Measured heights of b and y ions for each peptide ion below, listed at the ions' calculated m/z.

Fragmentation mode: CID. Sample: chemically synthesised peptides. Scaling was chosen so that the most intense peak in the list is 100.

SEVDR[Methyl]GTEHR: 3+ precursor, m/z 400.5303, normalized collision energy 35
(556.776,5) y9^2+
(492.254,100) y8^2+
(442.720,13) y7^2+
(441.220,2) y3
(385.207,6) y6^2+
(380.185,1) b7^2+
(316.150,1) b3
(312.178,3) y2
(217.082,13) b2
(175.119,1) y1

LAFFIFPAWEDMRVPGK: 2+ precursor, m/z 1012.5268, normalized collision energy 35
(1723.866,23) b14
(1692.857,2) y14
(1624.798,3) b13
(1545.788,8) y13
(1432.704,43) y12
(1337.656,4) b11
(1285.636,100) y11
(1222.630,4) b10
(1188.583,9) y10
(1117.546,8) y9
(1093.587,4) b9
(955.985,7) y16^2+
(939.474,4) b16^2+
(931.467,8) y8
(920.466,12) y15^2+
(907.508,5) b8
(862.437,3) b14^2+
(846.932,12) y14^2+
(836.471,1) b7
(812.903,3) b13^2+
(802.424,6) y7
(773.398,4) y13^2+
(739.418,9) b6
(716.856,10) y12^2+
(687.397,17) y6
(643.322,4) y11^2+
(592.349,9) b5
(559.277,3) y9^2+
(556.357,3) y5
(479.265,8) b4
(400.255,3) y4
(332.197,2) b3
(301.187,3) y3

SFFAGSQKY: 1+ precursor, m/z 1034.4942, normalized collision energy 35
(947.462,7) y8
(853.420,61) b8
(800.394,100) y7
(725.325,55) b7
(653.325,77) y6
(597.267,23) b6
(582.288,48) y5
(525.267,21) y4
(510.235,22) b5
(453.213,20) b4
(438.235,12) y3
(382.176,24) b3
(310.176,7) y2